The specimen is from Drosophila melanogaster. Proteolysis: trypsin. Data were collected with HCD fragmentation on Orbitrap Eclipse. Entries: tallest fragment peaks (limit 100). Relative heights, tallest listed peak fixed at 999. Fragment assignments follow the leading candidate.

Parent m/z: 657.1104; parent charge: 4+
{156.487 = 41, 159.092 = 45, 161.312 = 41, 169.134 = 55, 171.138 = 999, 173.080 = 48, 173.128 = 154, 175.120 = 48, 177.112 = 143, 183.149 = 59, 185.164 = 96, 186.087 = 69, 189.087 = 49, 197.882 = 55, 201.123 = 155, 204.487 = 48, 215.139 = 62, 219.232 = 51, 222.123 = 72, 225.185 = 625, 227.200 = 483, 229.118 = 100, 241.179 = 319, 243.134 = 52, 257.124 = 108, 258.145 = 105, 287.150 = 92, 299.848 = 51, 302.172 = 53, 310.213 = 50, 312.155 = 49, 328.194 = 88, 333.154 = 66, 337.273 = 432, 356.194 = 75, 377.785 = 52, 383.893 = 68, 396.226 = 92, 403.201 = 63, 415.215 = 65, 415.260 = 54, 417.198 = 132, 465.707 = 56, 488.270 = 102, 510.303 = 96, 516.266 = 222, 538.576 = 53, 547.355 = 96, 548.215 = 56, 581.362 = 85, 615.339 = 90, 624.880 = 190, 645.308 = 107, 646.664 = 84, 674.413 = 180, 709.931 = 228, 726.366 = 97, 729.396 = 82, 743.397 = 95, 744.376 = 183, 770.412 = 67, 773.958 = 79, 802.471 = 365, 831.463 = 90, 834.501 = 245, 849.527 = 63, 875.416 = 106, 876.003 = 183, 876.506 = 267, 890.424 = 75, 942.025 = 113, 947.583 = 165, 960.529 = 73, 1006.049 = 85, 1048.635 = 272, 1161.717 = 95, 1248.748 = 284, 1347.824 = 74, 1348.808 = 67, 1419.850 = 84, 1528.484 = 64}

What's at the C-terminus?
Lysine, K.

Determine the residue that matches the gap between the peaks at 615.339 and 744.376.
The gap amounts to 129.037; the matching residue is glutamate (E) at residue mass 129.043.

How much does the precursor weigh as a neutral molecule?
Subtract 1.00728 from the m/z and multiply the result by 4: 2624.412 Da.

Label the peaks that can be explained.
547.355 = y5; 834.501 = y8; 947.583 = y9; 1048.635 = y10; 1161.717 = y11; 581.362 = y11++; 1248.748 = y12; 624.880 = y12++; 1347.824 = y13; 674.413 = y13++; 709.931 = y14++; 773.958 = y15++; 802.471 = y16++; 876.003 = y17++; 1006.049 = y19++; 201.123 = b2; 516.266 = b5; 615.339 = b6; 744.376 = b7; 875.416 = b8; 726.366 = b7-H2O; 173.128 = a2; 488.270 = a5; 257.124 = int(GQA); 258.145 = int(AVS); 302.172 = int(SLT); 333.154 = int(FGQ); 356.194 = int(GQAV); 415.215 = int(SDLV); 417.198 = int(TSDL); 876.506 = y17++ isotope

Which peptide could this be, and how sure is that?
VTSDLVEMFGQAVSLTISTVSKGKK
Confidence: very strong, 99%
Not ruled out: none

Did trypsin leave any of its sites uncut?
2 left uncut: after K22 and K24.

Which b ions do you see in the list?
b2, b5, b6, b7 and b8.

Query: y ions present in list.
y5, y8, y9, y10, y11, y12, y13, y14, y15, y16, y17 and y19.